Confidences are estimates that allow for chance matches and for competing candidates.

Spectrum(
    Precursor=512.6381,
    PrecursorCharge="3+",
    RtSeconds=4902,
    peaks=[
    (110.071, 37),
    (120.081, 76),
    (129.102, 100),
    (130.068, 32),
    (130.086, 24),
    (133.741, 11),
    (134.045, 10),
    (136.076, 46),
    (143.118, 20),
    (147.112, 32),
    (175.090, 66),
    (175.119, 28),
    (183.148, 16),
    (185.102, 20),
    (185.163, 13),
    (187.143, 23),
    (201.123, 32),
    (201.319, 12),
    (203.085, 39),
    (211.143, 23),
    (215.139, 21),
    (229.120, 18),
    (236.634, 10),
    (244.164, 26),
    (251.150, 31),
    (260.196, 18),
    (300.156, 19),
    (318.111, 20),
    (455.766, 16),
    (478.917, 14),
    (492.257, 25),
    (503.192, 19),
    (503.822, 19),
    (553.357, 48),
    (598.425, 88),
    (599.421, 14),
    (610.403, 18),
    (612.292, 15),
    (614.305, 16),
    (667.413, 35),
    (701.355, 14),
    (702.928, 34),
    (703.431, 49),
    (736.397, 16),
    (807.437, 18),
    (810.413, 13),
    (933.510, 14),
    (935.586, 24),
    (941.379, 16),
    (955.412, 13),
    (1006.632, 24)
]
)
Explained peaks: 147.112 [y(1) +K]; 260.196 [y(2) +L]; 598.425 [y(5) +PLK]; 1006.632 [y(9)]; 503.822 [y(9)++]; 553.357 [y(10)++ +V]; 667.413 [y(12)++ +DI]; 702.928 [y(13)++ +A]; 203.085 [b(2) +MA]; 318.111 [b(3) +D]; 129.102 [y(1)-H2O]; 130.086 [y(1)-NH3]; 175.090 [a(2)]; 300.156 [internal ADI]; 110.071 [imm H]; 703.431 [y(13)++ isotope]
Peptide call: MADIVASHLPLKLK
Confidence: almost certain
Molecular formula: C70H122N18O18S
Calculated monoisotopic mass: 1534.8905 Da
Cleavages seen: 8 of 13
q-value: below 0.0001
Protein: Lon protease (lon, A0ABM5LZH6)
Taxon: Bacillus atrophaeus
Order not shown by the fragments: A6-L9, P10-K12

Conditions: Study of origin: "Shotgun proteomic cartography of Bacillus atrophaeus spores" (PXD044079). Material from Bacillus atrophaeus ATCC 9372 was analysed. Protease: trypsin. Acquisition was done on Q Exactive HF.